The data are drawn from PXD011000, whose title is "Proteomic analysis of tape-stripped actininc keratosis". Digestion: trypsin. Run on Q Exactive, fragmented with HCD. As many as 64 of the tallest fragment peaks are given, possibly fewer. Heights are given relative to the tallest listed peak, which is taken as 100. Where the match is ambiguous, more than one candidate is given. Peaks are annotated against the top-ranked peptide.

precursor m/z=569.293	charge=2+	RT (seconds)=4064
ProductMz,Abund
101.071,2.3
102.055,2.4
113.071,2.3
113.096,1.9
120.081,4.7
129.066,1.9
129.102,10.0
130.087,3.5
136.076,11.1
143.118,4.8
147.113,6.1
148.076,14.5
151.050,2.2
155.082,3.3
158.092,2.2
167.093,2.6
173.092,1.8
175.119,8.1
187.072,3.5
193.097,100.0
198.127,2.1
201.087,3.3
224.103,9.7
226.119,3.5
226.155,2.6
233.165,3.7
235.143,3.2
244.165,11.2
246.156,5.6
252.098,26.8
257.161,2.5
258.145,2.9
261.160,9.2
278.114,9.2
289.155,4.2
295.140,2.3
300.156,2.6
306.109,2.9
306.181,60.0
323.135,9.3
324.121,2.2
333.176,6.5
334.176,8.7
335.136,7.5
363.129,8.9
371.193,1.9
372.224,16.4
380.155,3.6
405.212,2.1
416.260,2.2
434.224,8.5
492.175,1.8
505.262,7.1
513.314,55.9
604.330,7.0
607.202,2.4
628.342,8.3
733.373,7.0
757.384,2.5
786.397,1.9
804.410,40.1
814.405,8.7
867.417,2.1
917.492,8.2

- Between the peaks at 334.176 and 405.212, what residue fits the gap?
  Spacing 71.036 -> alanine (A), residue mass 71.037.

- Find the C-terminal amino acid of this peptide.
  Lysine, K.

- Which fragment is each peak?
  147.113 y1; 333.176 y3; 434.224 y4; 505.262 y5; 604.330 y6; 733.373 y7; 804.410 y8; 917.492 y9; 334.176 b2; 405.212 b3; 129.102 y1-H2O; 130.087 y1-NH3; 258.145 y2-H2O; 786.397 y8-H2O; 193.097 a1; 306.181 a2; 155.082 internal AT-H2O; 173.092 internal AT; 187.072 internal GE; 201.087 internal AE; 300.156 internal AEV; 371.193 internal AEVA; 102.055 immonium E; 136.076 immonium Y

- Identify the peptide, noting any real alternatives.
  1. (+57.02)-YLAEVATGEK: good

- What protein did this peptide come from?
  14-3-3 protein gamma (YWHAG, P61981), residues 133 to 142.

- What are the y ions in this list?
  y1, y3, y4, y5, y6, y7, y8 and y9.

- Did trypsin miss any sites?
  No missed sites.